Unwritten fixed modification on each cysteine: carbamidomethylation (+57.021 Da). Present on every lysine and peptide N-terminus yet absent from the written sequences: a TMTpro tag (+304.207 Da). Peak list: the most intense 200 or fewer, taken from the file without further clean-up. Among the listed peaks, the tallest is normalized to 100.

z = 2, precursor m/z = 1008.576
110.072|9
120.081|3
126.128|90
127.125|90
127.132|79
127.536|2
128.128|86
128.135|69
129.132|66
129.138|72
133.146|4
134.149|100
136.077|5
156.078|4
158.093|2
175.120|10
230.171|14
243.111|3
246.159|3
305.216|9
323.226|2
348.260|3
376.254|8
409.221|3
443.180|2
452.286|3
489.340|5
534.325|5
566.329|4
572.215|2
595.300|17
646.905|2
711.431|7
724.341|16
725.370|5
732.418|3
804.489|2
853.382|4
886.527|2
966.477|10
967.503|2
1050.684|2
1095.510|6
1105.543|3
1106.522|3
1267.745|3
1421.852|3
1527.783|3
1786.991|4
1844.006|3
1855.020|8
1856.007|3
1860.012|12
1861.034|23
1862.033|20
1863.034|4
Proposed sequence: AIKELEEWYAR
P(correct): 0.99
PTMs: only the fixed ones
Explained intensity: 83%
Backbone bonds with an ion: 10 of 10
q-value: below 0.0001
Protein's organism: Mus musculus
Observed mass: 2015.137 Da
Peaks accounted for: 175.120 [y1+] | 246.159 [y2+] | 409.221 [y3+] | 595.300 [y4+] | 724.341 [y5+] | 853.382 [y6+] | 966.477 [y7+] | 1095.510 [y8+] | 1527.783 [y9+] | 376.254 [b1+] | 489.340 [b2+] | 1050.684 [b4+] | 646.905 [b6++] | 1421.852 [b7+] | 711.431 [b7++] | 158.093 [y1-NH3+] | 348.260 [a1+] | 136.077 [imm. Y] | 305.216 [tag ion] | 126.128 [reporter] | 127.125 [reporter] | 127.132 [reporter] | 128.128 [reporter] | 128.135 [reporter] | 129.132 [reporter] | 129.138 [reporter] | 133.146 [reporter] | 134.149 [reporter]

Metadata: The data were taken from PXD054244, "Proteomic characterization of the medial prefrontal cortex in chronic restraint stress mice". The biological source of the sample is Mus musculus. Conditions of this sample: material: medial prefrontal cortex. The sample was digested using trypsin. The mass spectrometer was Orbitrap Fusion Lumos.